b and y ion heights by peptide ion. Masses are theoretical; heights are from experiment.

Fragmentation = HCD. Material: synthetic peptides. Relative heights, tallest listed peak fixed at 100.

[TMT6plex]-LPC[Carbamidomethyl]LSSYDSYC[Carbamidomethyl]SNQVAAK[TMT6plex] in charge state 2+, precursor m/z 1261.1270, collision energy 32
> 343.254 100 <b1>
> 376.276 38 <y1>
> 447.313 36 <y2>
> 518.350 47 <y3>
> 600.338 10 <b3>
> 617.418 18 <y4>
> 713.422 12 <b4>
> 745.477 10 <y5>
> 800.454 13 <b5>
> 859.520 9 <y6>
> 887.486 5 <b6>
> 946.552 15 <y7>
> 1050.549 8 <b7>
> 1090.004 30 <y17^2>
> 1106.583 14 <y8>
> 1165.576 24 <b8>
> 1252.608 31 <b9>
> 1269.646 5 <y9>
> 1356.678 19 <y10>
> 1415.671 4 <b10>
> 1471.705 4 <y11>

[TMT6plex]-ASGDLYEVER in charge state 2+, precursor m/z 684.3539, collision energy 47
> 175.119 55 <y1>
> 301.207 14 <b1>
> 304.162 7 <y2>
> 388.239 6 <b2>
> 403.230 13 <y3>
> 445.261 5 <b3>
> 532.273 3 <y4>
> 560.288 100 <b4>
> 673.372 32 <b5>
> 695.336 2 <y5>
> 808.420 17 <y6>
> 836.435 9 <b6>
> 965.478 4 <b7>
> 1067.500 1 <y9>

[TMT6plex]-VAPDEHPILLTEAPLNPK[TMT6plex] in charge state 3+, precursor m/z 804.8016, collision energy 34
> 329.239 10 <b1>
> 376.276 14 <y1>
> 400.276 11 <b2>
> 439.732 77 <b6^2>
> 473.328 100 <y2>
> 488.258 32 <b7^2>
> 544.801 63 <b8^2>
> 587.371 31 <y3>
> 601.343 69 <b9^2>
> 612.355 38 <b4>
> 657.885 20 <b10^2>
> 708.408 3 <b11^2>
> 741.398 48 <b5>
> 772.930 13 <b12^2>
> 797.508 72 <y5>
> 808.448 13 <b13^2>
> 868.545 22 <y6>
> 878.457 55 <b6>
> 997.588 14 <y7>
> 1098.636 18 <y8>
> 1211.720 10 <y9>
> 1324.804 7 <y10>
> 1544.852 3 <b12>

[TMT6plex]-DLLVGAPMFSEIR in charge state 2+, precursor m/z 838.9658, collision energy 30
> 175.119 40 <y1>
> 288.203 60 <y2>
> 345.197 80 <b1>
> 458.281 60 <b2>
> 571.365 100 <b3>
> 670.434 80 <b4>
> 727.455 60 <b5>
> 798.492 80 <b6>
> 879.439 60 <y7>
> 1007.498 100 <y9>
> 1106.566 60 <y10>
> 1219.650 40 <y11>
> 1332.734 20 <y12>
> 1389.729 20 <b11>

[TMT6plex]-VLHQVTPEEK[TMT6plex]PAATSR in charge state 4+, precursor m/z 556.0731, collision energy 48
> 175.119 16 <y1>
> 262.151 3 <y2>
> 290.194 20 <b3^2>
> 329.239 75 <b1>
> 354.224 32 <b4^2>
> 363.199 3 <y3>
> 434.236 4 <y4>
> 442.323 100 <b2>
> 480.295 7 <y7^2>
> 505.273 3 <y5>
> 544.817 5 <y8^2>
> 579.382 38 <b3>
> 602.326 16 <y6>
> 609.338 3 <y9^2>
> 657.864 10 <y10^2>
> 707.440 3 <b4>
> 708.388 2 <y11^2>
> 1217.669 1 <y9>

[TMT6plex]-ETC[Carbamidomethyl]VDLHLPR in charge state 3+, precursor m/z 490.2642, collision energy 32
> 175.119 14 <y1>
> 261.661 64 <y4^2>
> 272.172 39 <y2>
> 318.203 41 <y5^2>
> 359.213 11 <b1>
> 375.716 5 <y6^2>
> 385.256 60 <y3>
> 460.260 15 <b2>
> 522.315 63 <y4>
> 542.768 11 <b7^2>
> 599.310 3 <b8^2>
> 620.291 50 <b3>
> 635.399 18 <y5>
> 719.360 7 <b4>
> 750.426 31 <y6>
> 834.386 100 <b5>
> 849.494 3 <y7>
> 947.471 30 <b6>
> 1110.572 2 <y9>

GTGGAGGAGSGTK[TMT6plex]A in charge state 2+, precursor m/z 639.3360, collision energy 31
> 159.076 3 <b2>
> 216.098 3 <b3>
> 273.119 7 <b4>
> 344.156 11 <b5>
> 401.178 5 <b6>
> 439.251 2 <y8^2>
> 447.313 15 <y2>
> 458.199 4 <b7>
> 467.761 8 <y9^2>
> 503.280 5 <y10^2>
> 529.237 5 <b8>
> 531.791 7 <y11^2>
> 548.361 14 <y3>
> 560.301 9 <y12^2>
> 594.812 5 <b13^2>
> 605.382 46 <y4>
> 610.825 2 <y13^2>
> 673.290 3 <b10>
> 692.414 37 <y5>
> 749.435 100 <y6>
> 820.473 32 <y7>
> 877.494 42 <y8>
> 934.516 60 <y9>
> 1005.553 8 <y10>
> 1062.574 3 <y11>
> 1119.596 2 <y12>

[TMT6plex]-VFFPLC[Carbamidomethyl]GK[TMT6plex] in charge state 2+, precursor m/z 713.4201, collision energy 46
> 329.239 100 <b1>
> 376.276 13 <y1>
> 433.297 23 <y2>
> 476.307 64 <b2>
> 593.328 33 <y3>
> 623.375 21 <b3>
> 706.412 12 <y4>
> 720.428 2 <b4>
> 803.465 33 <y5>
> 833.512 2 <b5>
> 950.533 4 <y6>
> 1097.602 2 <y7>

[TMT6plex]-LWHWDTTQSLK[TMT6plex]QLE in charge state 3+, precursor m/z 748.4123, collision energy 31
> 148.060 6 <y1>
> 261.145 4 <y2>
> 333.700 22 <b3^2>
> 343.254 7 <b1>
> 389.203 4 <y3>
> 426.740 23 <b4^2>
> 484.253 100 <b5^2>
> 529.334 16 <b2>
> 534.777 32 <b6^2>
> 537.821 2 <y7^2>
> 585.301 24 <b7^2>
> 649.330 30 <b8^2>
> 666.393 63 <b3>
> 692.846 24 <b9^2>
> 746.461 42 <y4>
> 852.472 5 <b4>
> 859.545 21 <y5>
> 928.017 16 <b11^2>
> 946.577 43 <y6>
> 967.499 10 <b5>
> 992.046 3 <b12^2>
> 1068.546 4 <b6>
> 1074.636 14 <y7>
> 1175.683 9 <y8>
> 1276.731 8 <y9>
> 1391.758 4 <y10>